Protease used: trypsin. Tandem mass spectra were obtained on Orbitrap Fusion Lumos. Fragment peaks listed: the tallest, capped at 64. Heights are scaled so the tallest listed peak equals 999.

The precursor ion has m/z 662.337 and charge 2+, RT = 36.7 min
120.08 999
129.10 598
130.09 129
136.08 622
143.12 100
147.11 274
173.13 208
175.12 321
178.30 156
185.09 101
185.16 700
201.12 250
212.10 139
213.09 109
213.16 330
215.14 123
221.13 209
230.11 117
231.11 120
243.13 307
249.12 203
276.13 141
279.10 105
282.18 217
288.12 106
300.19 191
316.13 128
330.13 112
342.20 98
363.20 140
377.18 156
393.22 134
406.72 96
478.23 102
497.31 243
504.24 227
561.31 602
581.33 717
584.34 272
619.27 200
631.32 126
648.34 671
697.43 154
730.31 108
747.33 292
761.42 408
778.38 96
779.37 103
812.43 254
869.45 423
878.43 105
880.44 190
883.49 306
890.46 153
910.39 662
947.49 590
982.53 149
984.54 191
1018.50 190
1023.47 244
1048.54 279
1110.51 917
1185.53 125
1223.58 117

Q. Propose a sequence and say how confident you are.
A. GAFTGEISPAM(+15.99)VK [very strong]

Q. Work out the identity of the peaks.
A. 147.11 is y1, 393.22 is y3, 561.31 is y5, 648.34 is y6, 761.42 is y7, 890.46 is y8, 947.49 is y9, 1048.54 is y10, 276.13 is b3, 377.18 is b4, 129.10 is y1-H2O, 130.09 is y1-NH3, 497.31 is y5-CH4SO, 584.34 is y6-CH4SO, 697.43 is y7-CH4SO, 883.49 is y9-CH4SO, 984.54 is y10-CH4SO, 288.12 is internal TGE, 316.13 is internal PAM(+15.99), 120.08 is Imm-F
Likely co-fragmented peptide: VLSLYQDEAER, charge 2, m/z 661.83; its peaks: 175.12 is y1, 213.16 is b2, 300.19 is b3, 504.24 is y4, 619.27 is y5, 747.33 is y6, 910.39 is y7, 1023.47 is y8, 1110.51 is y9, 1223.58 is y10